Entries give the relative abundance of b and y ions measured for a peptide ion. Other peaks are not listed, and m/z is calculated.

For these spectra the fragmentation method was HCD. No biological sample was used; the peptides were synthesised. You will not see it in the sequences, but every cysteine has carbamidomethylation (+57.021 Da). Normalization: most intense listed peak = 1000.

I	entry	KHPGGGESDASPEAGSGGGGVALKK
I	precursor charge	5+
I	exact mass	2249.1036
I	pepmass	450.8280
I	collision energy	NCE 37
mz,abundance,Annotation
147.113,373,y1
230.168,102,y4 2+
266.161,509,b2
267.643,17,b6 2+
275.208,678,y2
279.702,68,y5 2+
308.213,85,y6 2+
332.164,119,b7 2+
336.724,169,y7 2+
363.214,51,b3
365.235,203,y8 2+
375.680,153,b8 2+
388.292,322,y3
393.745,322,y9 2+
409.895,102,y14 3+
420.235,34,b4
433.194,627,b9 2+
437.261,237,y10 2+
459.329,1000,y4
465.772,203,y11 2+
468.712,305,b10 2+
477.257,17,b5
501.291,186,y12 2+
512.228,237,b11 2+
534.278,68,b6
558.397,153,y5
560.755,34,b12 2+
565.812,51,y13 2+
614.338,136,y14 2+
615.419,169,y6
625.276,51,b13 2+
663.321,169,b7
672.440,237,y7
729.462,322,y8
750.353,102,b8
786.483,373,y9
865.380,271,b9
873.515,119,y10
930.537,169,y11
936.417,136,b10
1001.574,186,y12
1023.449,102,b11
1130.616,51,y13

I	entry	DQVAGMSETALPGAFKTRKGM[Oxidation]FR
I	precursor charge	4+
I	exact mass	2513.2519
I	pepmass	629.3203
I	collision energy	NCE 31
mz,abundance,Annotation
175.119,50,y1
244.093,740,b2
343.161,180,b3
414.198,30,b4
471.259,180,y12 3+
508.954,10,y13 3+
593.829,20,y9 2+
602.260,20,b6
638.340,50,y17 3+
657.859,60,y11 2+
682.020,20,y18 3+
682.686,10,b20 3+
701.028,40,y19 3+
706.385,1000,y12 2+
724.707,50,y20 3+
757.729,20,y21 3+
762.927,180,y13 2+
798.446,160,y14 2+
848.969,200,y15 2+
913.491,80,y16 2+
957.007,140,y17 2+
1051.038,30,y19 2+

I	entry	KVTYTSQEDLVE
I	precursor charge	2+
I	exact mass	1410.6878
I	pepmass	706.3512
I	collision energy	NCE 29
mz,abundance,Annotation
148.060,600,y1
228.171,80,b2
247.129,690,y2
329.218,130,b3
360.213,20,y3
404.714,10,b7 2+
469.235,50,b8 2+
492.282,150,b4
526.748,380,b9 2+
583.290,90,b10 2+
593.329,190,b5
632.825,30,b11 2+
680.361,60,b6
808.420,140,b7
937.463,100,b8
1052.490,1000,b9
1165.573,970,b10
1264.642,110,b11

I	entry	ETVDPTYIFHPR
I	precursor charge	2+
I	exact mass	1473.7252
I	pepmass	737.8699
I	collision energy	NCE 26
mz,abundance,Annotation
175.119,20,y1
231.098,140,b2
272.172,260,y2
330.166,20,b3
409.231,150,y3
445.193,180,b4
467.251,20,y7 2+
515.777,720,y8 2+
542.246,10,b5
556.299,210,y4
573.291,230,y9 2+
622.825,140,y10 2+
643.293,20,b6
669.383,200,y5
673.349,60,y11 2+
806.357,30,b7
832.446,170,y6
919.441,30,b8
933.494,100,y7
1030.547,1000,y8
1066.509,30,b9
1145.574,320,y9
1203.568,90,b10
1244.642,80,y10